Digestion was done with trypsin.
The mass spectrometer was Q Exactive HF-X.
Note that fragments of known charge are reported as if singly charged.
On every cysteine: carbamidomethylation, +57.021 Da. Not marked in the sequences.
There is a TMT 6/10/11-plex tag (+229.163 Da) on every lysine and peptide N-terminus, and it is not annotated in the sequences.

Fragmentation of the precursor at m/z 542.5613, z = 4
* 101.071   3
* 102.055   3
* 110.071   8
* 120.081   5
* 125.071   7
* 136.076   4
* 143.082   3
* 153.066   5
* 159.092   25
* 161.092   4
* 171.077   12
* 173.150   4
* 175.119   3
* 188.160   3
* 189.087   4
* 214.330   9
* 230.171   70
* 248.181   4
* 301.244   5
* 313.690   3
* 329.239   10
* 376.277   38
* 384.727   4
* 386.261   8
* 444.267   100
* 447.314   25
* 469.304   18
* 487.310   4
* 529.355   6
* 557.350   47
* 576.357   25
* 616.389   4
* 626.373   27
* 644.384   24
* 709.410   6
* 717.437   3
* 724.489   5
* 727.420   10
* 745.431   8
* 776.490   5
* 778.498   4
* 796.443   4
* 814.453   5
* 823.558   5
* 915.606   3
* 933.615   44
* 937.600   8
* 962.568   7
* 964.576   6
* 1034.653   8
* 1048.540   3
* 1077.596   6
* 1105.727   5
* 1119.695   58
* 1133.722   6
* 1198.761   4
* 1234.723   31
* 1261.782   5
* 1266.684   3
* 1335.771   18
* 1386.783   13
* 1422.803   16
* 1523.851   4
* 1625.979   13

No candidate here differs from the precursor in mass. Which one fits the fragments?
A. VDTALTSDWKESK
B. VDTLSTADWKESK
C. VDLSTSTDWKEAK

The answer is VDLSTSTDWKEAK, option C.

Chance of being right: 0.99
Fragment assignments:
* 376.277 = y1
* 447.314 = y2
* 576.357 = y3
* 933.615 = y4
* 1119.695 = y5
* 1234.723 = y6
* 1335.771 = y7
* 1422.803 = y8
* 1523.851 = y9
* 329.239 = b1
* 444.267 = b2
* 557.350 = b3
* 644.384 = b4
* 745.431 = b5
* 1048.540 = b8
* 796.443 = b10++
* 915.606 = y4-H2O
* 626.373 = b4-H2O
* 727.420 = b5-H2O
* 814.453 = b6-H2O
* 301.244 = a1
* 529.355 = a3
* 616.389 = a4
* 717.437 = a5
* 161.092 = ST-CO internal
* 171.077 = ST-H2O internal
* 189.087 = ST internal
* 487.310 = KE internal
* 102.055 = imm(E)
* 159.092 = imm(W)
* 230.171 = cleaved tag